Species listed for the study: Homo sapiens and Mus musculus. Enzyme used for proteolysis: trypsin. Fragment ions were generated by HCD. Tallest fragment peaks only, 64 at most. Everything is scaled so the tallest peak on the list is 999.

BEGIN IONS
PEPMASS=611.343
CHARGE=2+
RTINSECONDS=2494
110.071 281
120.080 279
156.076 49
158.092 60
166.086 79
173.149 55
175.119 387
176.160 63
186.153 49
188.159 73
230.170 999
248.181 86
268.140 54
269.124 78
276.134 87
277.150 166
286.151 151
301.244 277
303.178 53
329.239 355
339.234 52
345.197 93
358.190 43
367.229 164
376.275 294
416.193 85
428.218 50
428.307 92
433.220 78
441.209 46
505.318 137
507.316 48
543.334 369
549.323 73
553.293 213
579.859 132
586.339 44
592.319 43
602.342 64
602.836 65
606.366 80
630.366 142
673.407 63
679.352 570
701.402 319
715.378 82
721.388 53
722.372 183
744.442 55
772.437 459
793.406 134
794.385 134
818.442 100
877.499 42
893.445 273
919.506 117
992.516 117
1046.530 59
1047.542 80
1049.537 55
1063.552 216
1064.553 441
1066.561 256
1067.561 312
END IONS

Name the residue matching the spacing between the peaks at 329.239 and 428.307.
The peaks are 99.068 apart, matching valine (V) with residue mass 99.068.

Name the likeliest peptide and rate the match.
* [+229.1629]-VVDSAAFQR [almost certain]

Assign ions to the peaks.
120.08	F immonium
158.09	y1-NH3
175.12	y1
230.17	cleaved tag
276.13	int(FQ)
286.15	y2-NH3
301.24	a1
303.18	y2
329.24	b1
428.31	b2
433.22	y3-NH3
543.33	b3
592.32	y5
602.34	precursor-H2O 2+
602.84	precursor-NH3 2+
630.37	b4
673.41	a5
679.35	y6
701.40	b5
744.44	a6
772.44	b6
794.39	y7
893.45	y8
919.51	b7